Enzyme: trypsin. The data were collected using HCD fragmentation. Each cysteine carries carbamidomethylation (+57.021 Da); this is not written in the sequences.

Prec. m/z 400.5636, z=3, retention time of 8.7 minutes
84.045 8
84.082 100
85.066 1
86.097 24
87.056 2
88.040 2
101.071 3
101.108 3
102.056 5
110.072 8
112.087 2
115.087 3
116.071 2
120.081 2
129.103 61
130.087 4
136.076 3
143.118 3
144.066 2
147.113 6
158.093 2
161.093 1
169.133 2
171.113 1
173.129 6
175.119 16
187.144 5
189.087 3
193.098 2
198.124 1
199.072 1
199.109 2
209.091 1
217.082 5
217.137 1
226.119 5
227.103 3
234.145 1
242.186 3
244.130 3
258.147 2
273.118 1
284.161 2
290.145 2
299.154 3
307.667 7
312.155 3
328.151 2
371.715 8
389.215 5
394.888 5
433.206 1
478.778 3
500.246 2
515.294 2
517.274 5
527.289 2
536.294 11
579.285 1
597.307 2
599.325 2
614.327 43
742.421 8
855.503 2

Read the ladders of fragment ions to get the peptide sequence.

The precursor has m/z 400.5636 and charge 3+, which gives a neutral mass of 1198.669 Da.

The y ladder begins at 19.018 (water plus a proton) and is read from the C-terminus:
y1 175.119: +156.101 = R
y2 290.145: +115.026 = D
y3 389.215: +99.070 = V
y4 517.274: +128.059 = Q
y5 614.327: +97.053 = P
y6 742.421: +128.094 = K
y7 855.503: +113.082 = L/I
MH+ - last y ion: 344.17 = a gap of unknown composition

The steps fix (344.17 Da)LKPQVDR, where a mass stands for residues that they leave open. Mass does not tell L from I, so L stands for either.

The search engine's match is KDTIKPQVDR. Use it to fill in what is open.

344.17: KDT, 344.170 by calculation
Total: 1198.667 Da calculated, 1198.669 Da from the precursor.

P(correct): 99%
Peak annotations: 84.045 immonium Q-NH3; 84.082 immonium K-NH3; 86.097 immonium L/I; 88.040 immonium D; 101.071 immonium Q; 101.108 a1; 112.087 immonium R-NH3; 158.093 y1-NH3; 175.119 y1; 226.119 b2-H2O; 227.103 b2-NH3; 244.130 b2; 273.118 y2-NH3; 290.145 y2; 299.154 y5-NH3 2+; 307.667 y5 2+; 328.151 b3-NH3; 371.715 y6 2+; 389.215 y3; 394.888 precursor-NH3 3+; 478.778 y8 2+; 500.246 y4-NH3; 517.274 y4; 527.289 y9-H2O 2+; 536.294 y9 2+; 614.327 y5; 742.421 y6; 855.503 y7